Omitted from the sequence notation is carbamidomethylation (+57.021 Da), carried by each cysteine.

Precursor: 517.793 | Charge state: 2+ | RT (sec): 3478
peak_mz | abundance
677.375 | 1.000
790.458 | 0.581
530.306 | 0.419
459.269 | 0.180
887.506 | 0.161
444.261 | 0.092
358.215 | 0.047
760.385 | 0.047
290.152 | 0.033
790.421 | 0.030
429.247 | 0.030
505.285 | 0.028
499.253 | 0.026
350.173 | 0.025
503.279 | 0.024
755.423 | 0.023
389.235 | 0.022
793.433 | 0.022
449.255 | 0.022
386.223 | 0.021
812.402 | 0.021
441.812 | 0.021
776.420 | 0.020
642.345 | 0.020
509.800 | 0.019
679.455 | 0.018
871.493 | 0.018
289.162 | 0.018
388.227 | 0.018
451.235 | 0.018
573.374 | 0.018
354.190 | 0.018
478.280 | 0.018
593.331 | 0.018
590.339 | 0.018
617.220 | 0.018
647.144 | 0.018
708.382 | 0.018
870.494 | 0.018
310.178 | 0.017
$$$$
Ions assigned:
- y(2) +NR, 289.162
- y(3) +V, 388.227
- y(4) +A, 459.269
- y(5) +A, 530.306
- y(6) +F, 677.375
- y(7) +L, 790.458
- y(8) +P, 887.506
- y(8)++, 444.261
- b(3) +FPL, 358.215
- b(4) +F, 505.285
- y(8)-NH3, 870.494
- int(FAA), 290.152
- y(8)-NH3 isotope, 871.493
What it could be:
1. FPLFAAVNR - 99%
Modified residues: none
Theoretical neutral mass: 1033.5709 Da
Bond coverage: 7 of 8
Measured neutral mass: 1033.571 Da
Specificity: one end was not made by the enzyme
Order taken from the database: N8-R9

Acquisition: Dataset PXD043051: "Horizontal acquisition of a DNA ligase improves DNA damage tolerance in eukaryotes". The biological material was derived from Adineta vaga. The sample: material: whole animal soluble protein extract. enzyme=trypsin. Instrument for these spectra: timsTOF Pro.